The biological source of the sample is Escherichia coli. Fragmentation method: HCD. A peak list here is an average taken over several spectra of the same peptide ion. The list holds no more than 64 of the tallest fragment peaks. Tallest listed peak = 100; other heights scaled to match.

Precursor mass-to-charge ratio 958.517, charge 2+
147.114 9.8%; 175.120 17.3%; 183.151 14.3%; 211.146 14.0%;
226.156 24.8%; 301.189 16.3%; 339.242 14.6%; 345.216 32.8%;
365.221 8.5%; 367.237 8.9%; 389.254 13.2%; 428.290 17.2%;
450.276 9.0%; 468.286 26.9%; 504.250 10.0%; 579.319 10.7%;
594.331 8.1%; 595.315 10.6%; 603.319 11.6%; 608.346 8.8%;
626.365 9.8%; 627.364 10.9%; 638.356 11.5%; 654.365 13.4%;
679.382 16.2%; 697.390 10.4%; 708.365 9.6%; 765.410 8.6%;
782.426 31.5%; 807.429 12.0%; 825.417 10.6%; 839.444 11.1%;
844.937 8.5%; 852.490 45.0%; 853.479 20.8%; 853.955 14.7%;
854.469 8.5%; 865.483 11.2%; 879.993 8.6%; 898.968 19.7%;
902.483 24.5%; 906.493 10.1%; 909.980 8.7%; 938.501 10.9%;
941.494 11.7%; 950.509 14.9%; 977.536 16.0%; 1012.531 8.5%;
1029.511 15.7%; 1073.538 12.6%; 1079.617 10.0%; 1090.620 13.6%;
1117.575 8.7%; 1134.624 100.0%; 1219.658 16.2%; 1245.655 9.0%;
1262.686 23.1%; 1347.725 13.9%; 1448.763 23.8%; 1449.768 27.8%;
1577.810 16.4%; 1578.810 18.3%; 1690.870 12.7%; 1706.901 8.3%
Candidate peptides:
1. LPKEWQPVLTYGDLTR	almost certain
PTMs: none; Elemental formula: C89H138N22O25; Calculated monoisotopic mass: 1915.0203 Da; Matched intensity: 43%; Bond coverage: 9 of 15; Protein match: UDP-N-acetylenolpyruvoylglucosamine reductase (murB, P08373); Protein positions: 180-195; Organism: Escherichia coli; Residues whose order the peaks leave open: L1-P2, P7-V8, T10-D13, L14-T15
Marked peaks: 175.120 y1, 183.151 a2, 211.146 b2, 226.156 int PK, 339.242 b3, 389.254 y3, 450.276 b4-H2O, 468.286 b4, 626.365 a5, 654.365 b5, 782.426 b6, 825.417 y7, 844.937 y14-NH3²⁺, 938.501 y8, 1134.624 y10, 1245.655 y11-NH3, 1262.686 y11, 1448.763 y12, 1449.768 y12 iso1, 1577.810 y13, 1578.810 y13 iso1